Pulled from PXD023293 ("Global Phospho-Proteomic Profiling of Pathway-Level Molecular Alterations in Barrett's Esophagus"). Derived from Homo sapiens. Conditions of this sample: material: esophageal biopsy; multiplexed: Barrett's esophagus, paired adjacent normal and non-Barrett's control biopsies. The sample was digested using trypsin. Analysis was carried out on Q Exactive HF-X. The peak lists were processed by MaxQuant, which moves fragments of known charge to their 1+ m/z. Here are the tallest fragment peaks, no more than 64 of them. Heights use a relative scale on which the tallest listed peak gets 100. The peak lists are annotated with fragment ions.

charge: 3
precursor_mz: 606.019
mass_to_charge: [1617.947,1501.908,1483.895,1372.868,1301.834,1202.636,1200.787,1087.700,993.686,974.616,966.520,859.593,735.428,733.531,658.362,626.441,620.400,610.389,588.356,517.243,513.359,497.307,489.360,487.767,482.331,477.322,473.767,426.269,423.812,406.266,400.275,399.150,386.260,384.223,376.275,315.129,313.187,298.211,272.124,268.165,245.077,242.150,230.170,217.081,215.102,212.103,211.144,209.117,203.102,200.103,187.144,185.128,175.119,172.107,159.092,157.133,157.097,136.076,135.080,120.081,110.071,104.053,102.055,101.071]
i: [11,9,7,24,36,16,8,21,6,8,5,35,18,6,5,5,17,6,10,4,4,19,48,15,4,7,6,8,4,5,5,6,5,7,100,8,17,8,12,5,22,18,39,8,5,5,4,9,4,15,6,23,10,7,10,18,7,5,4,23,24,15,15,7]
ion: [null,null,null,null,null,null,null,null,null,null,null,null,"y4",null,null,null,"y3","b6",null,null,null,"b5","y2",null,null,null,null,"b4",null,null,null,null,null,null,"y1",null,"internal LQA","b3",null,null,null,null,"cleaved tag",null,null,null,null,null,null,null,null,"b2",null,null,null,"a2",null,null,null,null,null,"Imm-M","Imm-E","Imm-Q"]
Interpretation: ALLQAILQTEDMLK[+229.1629]
P(correct): 0.99
Other candidates: none close
Modified residues: a TMT 6/10/11-plex tag on K14; Chemical formula: C78[13C]4H143N18[15N]O24S; Explained intensity: 42%; Backbone bonds with an ion: 9 of 13; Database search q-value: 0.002; Source protein: Desmoplakin (DSP, P15924); Location: 772-785; Protein's organism: Homo sapiens